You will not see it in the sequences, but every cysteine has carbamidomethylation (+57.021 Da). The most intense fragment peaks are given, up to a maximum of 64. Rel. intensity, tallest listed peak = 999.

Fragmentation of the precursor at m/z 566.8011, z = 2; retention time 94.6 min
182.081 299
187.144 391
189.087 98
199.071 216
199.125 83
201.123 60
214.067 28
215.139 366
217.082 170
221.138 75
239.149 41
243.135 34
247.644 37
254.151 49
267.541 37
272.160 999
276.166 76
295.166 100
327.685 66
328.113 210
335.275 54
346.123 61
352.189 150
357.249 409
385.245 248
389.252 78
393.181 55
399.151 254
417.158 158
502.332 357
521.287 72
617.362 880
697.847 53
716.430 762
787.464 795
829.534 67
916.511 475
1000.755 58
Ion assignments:
y2 +TR	276.166
y3 +I	389.252
y4 +L	502.332
y5 +D	617.362
y6 +V	716.430
y7 +A	787.464
y8 +E	916.511
b2 +N[Deamidated]T	217.082
b3 +E	346.123
b4 +A	417.158
b2-H2O	199.071
b3-H2O	328.113
b4-H2O	399.151
a2	189.087
internal IT-CO	187.144
internal IT	215.139
Best match: N[Deamidated]TEAVDLITR
Probability correct: 99%
Lower-ranked matches: n/a
Mods: deamidation on N1; Elemental formula: C47H81N13O19; Error: +9.2 ppm; Share of listed intensity explained: 63%; Backbone bonds with an ion: 7 of 9; Taxon: Homo sapiens; Observed mass: 1131.588 Da; Order taken from the database: N1-T2, T9-R10

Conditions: Derived from Homo sapiens. Proteins were cut into peptides with trypsin. Fragmentation technique: HCD.